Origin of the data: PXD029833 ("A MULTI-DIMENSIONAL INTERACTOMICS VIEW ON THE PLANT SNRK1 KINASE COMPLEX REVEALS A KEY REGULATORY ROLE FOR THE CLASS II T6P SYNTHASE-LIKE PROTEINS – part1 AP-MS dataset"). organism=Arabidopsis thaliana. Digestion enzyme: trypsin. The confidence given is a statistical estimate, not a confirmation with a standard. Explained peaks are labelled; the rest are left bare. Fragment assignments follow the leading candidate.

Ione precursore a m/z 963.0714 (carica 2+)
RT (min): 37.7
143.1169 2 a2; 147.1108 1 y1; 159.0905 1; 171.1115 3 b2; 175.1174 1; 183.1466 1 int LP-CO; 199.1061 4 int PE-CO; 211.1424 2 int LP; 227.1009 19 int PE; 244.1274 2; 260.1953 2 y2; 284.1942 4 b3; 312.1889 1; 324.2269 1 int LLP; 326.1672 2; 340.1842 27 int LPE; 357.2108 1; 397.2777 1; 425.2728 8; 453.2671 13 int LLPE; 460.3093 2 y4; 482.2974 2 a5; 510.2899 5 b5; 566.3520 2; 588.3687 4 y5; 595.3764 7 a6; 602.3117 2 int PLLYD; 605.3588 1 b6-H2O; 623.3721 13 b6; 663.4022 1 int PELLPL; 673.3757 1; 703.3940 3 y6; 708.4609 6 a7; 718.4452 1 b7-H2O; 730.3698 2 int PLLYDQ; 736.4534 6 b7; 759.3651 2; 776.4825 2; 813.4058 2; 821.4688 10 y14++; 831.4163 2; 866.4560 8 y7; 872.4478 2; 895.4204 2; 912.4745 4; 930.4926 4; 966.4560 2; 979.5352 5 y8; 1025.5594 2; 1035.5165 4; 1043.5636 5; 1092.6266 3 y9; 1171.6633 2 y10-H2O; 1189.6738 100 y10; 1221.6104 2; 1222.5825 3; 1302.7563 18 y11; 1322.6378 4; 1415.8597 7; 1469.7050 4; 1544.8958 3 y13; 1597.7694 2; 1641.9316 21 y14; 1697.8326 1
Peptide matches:
1. GLLPELLPLLYDQTVIK [0.99]
Modified residues: none; Monoisotopic mass: 1924.1285 Da; Cleavages seen: 14 of 16; Measured neutral mass: 1924.128 Da; Residues whose order the peaks leave open: G1-L2, T14-V15